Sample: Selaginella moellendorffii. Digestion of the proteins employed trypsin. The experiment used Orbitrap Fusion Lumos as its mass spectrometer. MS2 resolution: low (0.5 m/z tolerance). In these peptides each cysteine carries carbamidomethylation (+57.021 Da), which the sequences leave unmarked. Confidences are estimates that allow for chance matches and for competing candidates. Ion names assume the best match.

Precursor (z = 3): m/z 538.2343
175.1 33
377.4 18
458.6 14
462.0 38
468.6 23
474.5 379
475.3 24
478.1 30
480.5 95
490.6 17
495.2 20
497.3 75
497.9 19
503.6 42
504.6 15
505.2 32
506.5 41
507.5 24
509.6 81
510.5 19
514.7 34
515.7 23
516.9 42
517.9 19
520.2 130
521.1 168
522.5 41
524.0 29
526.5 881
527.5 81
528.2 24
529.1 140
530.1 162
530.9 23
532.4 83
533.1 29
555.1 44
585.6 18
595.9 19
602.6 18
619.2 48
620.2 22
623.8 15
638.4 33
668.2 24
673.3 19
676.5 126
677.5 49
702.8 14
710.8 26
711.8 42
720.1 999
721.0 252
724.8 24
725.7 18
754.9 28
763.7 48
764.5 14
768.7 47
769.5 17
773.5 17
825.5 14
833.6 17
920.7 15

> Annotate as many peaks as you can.
175.1 b2+, 462.0 y8++, 474.5 y13-H2O+++, 480.5 y13+++, 497.3 y9++, 505.2 b5+, 509.6 y14+++, 532.4 precursor-H2O+++, 676.5 y12++, 720.1 y13++

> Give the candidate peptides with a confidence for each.
SSSDQDAFAHADFSK (confidence 99%)

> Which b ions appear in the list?
b2 and b5.

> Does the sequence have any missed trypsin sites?
There are none.

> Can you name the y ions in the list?
y8, y9, y12, y13 and y14.

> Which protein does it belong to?
Alpha/beta hydrolase fold-3 domain-containing protein (SELMODRAFT_443107, D8RYH5), residues 604 to 618; number of other genes with the same peptide: 5.